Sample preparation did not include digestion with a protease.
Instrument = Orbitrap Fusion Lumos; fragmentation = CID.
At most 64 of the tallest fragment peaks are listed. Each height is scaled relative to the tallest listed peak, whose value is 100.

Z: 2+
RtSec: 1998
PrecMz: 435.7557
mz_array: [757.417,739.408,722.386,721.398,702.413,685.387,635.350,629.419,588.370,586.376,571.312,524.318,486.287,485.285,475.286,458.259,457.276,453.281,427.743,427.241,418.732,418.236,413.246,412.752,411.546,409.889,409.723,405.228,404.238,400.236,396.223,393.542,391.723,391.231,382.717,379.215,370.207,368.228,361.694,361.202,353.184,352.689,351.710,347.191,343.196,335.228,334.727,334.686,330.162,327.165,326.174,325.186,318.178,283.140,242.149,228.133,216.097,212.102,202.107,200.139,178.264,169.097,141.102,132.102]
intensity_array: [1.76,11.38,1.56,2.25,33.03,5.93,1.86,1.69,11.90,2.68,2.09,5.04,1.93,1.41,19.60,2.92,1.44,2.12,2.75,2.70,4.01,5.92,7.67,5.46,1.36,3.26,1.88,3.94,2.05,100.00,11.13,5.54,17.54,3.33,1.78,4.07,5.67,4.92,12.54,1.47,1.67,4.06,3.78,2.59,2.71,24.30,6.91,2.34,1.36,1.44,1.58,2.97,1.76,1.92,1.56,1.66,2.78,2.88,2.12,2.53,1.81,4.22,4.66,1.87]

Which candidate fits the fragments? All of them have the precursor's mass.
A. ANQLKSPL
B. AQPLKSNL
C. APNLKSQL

C - APNLKSQL. Matched b and y ions per candidate: 4 for A, 4 for B and 13 for C.

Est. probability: 99%
Annotated peaks:
400.236,y7++
702.413,y6+
475.286,y4+
391.723,y7-NH3++
361.694,b7-NH3++
588.370,y5+
739.408,b7+
396.223,b4+
685.387,y6-NH3+
370.207,b7++
524.318,b5+
368.228,a4+
141.102,a2+
169.097,b2+
351.710,y6++
391.231,y7-H2O++
325.186,int. PNL
458.259,y4-NH3+
212.102,int. PN
216.097,int. SQ
427.743,prec-NH3++ iso1
343.196,y6-NH3++
427.241,prec-NH3++
347.191,y3+
200.139,int. NL-CO
721.398,b7-H2O+
453.281,int. PNLK
283.140,b3+
132.102,y1+
228.133,int. NL
242.149,y2-H2O+
722.386,b7-NH3+
361.202,b7-H2O++
457.276,y4-H2O+
330.162,y3-NH3+